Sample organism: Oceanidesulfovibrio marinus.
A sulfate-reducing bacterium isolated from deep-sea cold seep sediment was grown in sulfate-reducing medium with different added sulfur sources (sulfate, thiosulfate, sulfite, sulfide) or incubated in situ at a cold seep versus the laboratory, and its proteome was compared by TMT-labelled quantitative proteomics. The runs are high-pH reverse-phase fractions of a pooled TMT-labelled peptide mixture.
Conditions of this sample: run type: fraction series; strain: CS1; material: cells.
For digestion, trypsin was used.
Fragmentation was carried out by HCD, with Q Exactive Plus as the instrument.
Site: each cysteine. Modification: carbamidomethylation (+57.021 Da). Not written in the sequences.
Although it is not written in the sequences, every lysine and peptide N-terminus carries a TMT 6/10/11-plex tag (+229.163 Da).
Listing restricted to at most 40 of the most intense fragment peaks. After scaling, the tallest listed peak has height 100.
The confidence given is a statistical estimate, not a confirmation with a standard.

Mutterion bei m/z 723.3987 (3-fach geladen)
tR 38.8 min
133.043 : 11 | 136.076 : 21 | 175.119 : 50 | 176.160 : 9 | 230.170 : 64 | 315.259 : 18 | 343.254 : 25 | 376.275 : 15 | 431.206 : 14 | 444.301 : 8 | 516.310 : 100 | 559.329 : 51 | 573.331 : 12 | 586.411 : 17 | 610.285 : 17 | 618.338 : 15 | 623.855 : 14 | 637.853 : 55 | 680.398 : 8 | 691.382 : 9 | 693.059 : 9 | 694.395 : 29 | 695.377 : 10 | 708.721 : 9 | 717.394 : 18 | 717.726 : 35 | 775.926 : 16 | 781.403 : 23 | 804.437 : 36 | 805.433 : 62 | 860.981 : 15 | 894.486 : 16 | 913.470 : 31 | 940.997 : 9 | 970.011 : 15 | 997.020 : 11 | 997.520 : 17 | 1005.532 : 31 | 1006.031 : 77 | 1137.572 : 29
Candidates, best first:
1) ITDKDNEIYGICLR (prob. 99%)
Modified residues: only the fixed ones; Matched intensity: 74%; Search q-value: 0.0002; Precursor neutral mass: 2167.174 Da; Residues the ladder does not order: K4-D5
Fragment ions:
- y1 +R, 175.119
- y5, 618.338
- y6 +Y, 781.403
- y7 +I, 894.486
- y9 +NE, 1137.572
- y11^2 +KD, 805.433
- y13^2 +TD, 913.470
- b1 +I, 343.254
- b2 +T, 444.301
- b3 +D, 559.329
- b5^2 +KD, 516.310
- b6^2 +N, 573.331
- b7^2 +E, 637.853
- b8^2 +I, 694.395
- b9^2 +Y, 775.926
- b10^2 +G, 804.437
- b11^2 +I, 860.981
- b12^2 +C, 940.997
- y3-NH3, 431.206
- a1, 315.259
- precursor-H2O^3, 717.394
- precursor-NH3^3, 717.726
- Imm-C(cam), 133.043
- Imm-Y, 136.076
- whole tag, 230.170